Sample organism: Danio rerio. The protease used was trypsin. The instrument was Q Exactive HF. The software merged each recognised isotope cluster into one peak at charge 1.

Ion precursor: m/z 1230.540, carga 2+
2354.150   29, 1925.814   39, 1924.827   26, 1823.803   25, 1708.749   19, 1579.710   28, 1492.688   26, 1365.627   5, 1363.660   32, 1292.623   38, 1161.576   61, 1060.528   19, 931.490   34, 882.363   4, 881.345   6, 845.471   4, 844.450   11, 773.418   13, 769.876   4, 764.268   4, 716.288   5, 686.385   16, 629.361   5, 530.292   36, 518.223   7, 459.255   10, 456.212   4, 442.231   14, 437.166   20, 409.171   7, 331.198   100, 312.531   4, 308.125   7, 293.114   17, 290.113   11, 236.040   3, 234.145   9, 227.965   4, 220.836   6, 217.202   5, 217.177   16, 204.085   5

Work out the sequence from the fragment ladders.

The precursor has m/z 1230.540 and charge 2+, which gives a neutral mass of 2459.065 Da.

y ions read from the C-terminal end; the starting point is water plus a proton (19.018):
y2 234.145: +215.127 = a gap that could be K + S
y3 331.198: +97.053 = P
y4 459.255: +128.057 = Q
y5 530.292: +71.037 = A
y6 629.361: +99.069 = V
y7 686.385: +57.024 = G
y8 773.418: +87.033 = S
y9 844.450: +71.032 = A
y10 931.490: +87.040 = S
y11 1060.528: +129.038 = E
y12 1161.576: +101.048 = T
y13 1292.623: +131.047 = M
y14 1363.660: +71.037 = A
y15 1492.688: +129.028 = E
y16 1579.710: +87.022 = S
y17 1708.749: +129.039 = E
y19 1924.827: +216.078 = a gap that could be D + T, or E + S
Subtract the last y ion from the whole peptide (MH+): 535.25 = an unassigned stretch

Stepping through the b ions from the N-terminus, beginning from a proton (1.007):
b 308.125: +307.118 = a gap that could be C(+57.02) + F
b 437.166: +129.041 = E
b 881.345: +444.179 = an unassigned stretch

The complement of y 1924.827 lies 99.09 from b 437.166: V

Result: [307.118 Da]EV[216.078 Da]ESEAMTESASGVAQP[215.127 Da], incomplete where a mass is shown.

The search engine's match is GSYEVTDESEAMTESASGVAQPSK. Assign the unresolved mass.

307.118 Da is GSY, whose residues add up to 307.117.
216.078 Da is TD, whose residues add up to 216.075.
215.127 Da is SK, whose residues add up to 215.127.
Its calculated mass is 2459.065 Da, and the precursor gives 2459.065.

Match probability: 99%
Fragment matches:
- y3, 331.198
- y12, 1161.576
- y19 isotope, 1925.814
- y13, 1292.623
- y5, 530.292
- y10, 931.490
- y14, 1363.660
- y16, 1579.710
- y15, 1492.688
- y19, 1924.827
- y18, 1823.803
- b4, 437.166
- y17, 1708.749
- y11, 1060.528
- internal-YE, 293.114
- y7, 686.385
- y4-NH3, 442.231
- y8, 773.418
- b3-H2O, 290.113
- y9, 844.450
- y4, 459.255
- y2, 234.145
- a4, 409.171
- b3, 308.125
- b5-H2O, 518.223
- b8, 881.345
- y6, 629.361